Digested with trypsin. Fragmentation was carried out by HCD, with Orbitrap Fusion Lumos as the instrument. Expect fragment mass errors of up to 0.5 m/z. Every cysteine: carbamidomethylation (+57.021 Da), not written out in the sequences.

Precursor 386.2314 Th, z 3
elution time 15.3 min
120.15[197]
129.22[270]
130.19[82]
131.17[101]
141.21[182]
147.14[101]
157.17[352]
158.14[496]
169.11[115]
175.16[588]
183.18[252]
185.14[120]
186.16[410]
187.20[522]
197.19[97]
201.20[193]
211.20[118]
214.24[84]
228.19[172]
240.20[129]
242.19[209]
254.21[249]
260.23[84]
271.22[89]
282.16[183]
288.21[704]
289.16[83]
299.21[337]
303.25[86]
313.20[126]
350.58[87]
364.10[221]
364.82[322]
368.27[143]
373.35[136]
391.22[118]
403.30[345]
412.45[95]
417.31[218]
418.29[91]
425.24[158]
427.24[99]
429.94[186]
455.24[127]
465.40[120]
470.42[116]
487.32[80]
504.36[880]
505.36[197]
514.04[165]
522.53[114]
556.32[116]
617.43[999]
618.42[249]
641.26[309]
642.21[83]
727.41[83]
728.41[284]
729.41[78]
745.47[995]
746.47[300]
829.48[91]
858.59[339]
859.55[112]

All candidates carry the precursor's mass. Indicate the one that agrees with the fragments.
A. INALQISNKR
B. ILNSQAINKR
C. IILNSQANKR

The answer is A. Match counts for b and y ions: 14 for A, 8 for B and 5 for C.

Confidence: 99%
Peak labels: 157.17: y1-H2O+, 158.14: y1-NH3+, 175.16: y1+, 211.20: b2-NH3+, 228.19: b2+, 282.16: b3-NH3+, 299.21: b3+, 303.25: y2+, 373.35: y6++, 417.31: y3+, 429.94: y7++, 465.40: y8++, 487.32: y4-NH3+, 504.36: y4+, 505.36: y4+ isotope, 522.53: y9++, 617.43: y5+, 618.42: y5+ isotope, 745.47: y6+, 746.47: y6+ isotope, 858.59: y7+, 859.55: y7+ isotope